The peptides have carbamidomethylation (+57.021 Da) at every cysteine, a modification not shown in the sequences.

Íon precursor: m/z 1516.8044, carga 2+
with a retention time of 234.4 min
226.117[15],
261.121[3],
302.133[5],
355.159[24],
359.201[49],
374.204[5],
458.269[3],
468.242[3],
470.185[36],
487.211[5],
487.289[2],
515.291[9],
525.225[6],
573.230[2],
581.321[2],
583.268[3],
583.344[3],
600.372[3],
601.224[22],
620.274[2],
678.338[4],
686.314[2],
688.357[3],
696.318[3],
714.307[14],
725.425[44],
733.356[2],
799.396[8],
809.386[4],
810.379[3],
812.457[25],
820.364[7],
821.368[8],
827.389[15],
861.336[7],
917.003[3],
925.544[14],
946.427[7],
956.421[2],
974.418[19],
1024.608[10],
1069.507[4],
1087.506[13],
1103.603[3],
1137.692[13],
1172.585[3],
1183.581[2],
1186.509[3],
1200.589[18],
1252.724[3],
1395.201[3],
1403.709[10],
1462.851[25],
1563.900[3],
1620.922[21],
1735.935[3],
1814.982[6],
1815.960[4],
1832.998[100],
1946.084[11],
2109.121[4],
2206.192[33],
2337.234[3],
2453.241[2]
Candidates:
- ILPQEDMPYLPDGTPLDIVLSPLGVPSR: 99%
Modifications: none | Precursor error: +0.1 ppm | Explained intensity: 82% | Measured neutral mass: 3031.594 Da
Fragment ions:
| m/z | ion |
|---|---|
| 226.117 | internal-PQ |
| 261.121 | internal-PY |
| 355.159 | internal-PQE |
| 359.201 | y3 |
| 374.204 | internal-PYL |
| 458.269 | y4 |
| 468.242 | internal-LPQE |
| 470.185 | internal-PQED |
| 515.291 | y5 |
| 581.321 | b5 |
| 601.224 | internal-PQEDM |
| 678.338 | b6-18 |
| 725.425 | y7 |
| 799.396 | a7 |
| 809.386 | b7-18 |
| 812.457 | y8 |
| 827.389 | b7 |
| 917.003 | y18^2+ |
| 925.544 | y9 |
| 1024.608 | y10 |
| 1087.506 | b9 |
| 1103.603 | y21^2+ |
| 1137.692 | y11 |
| 1200.589 | b10 |
| 1252.724 | y12 |
| 1395.201 | y26-17^2+ |
| 1403.709 | y26^2+ |
| 1462.851 | y14 |
| 1563.900 | y15 |
| 1620.922 | y16 |
| 1735.935 | y17 |
| 1814.982 | y18-18 |
| 1815.960 | y18-17 |
| 1832.998 | y18 |
| 1946.084 | y19 |
| 2206.192 | y21 |
| 2337.234 | y22 |

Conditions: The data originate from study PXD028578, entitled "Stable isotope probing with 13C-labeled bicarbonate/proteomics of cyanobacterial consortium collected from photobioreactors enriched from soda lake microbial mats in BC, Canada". Sample species: Phormidium sp. OSCR. Sample conditions: material: cell pellet; treatment: 13C-bicarbonate (2% 13C); setting: stirred photobioreactor, 16:8 h light:dark. Enzyme used for proteolysis: trypsin. The fragmentation method was HCD, and the measurements were made on Q Exactive.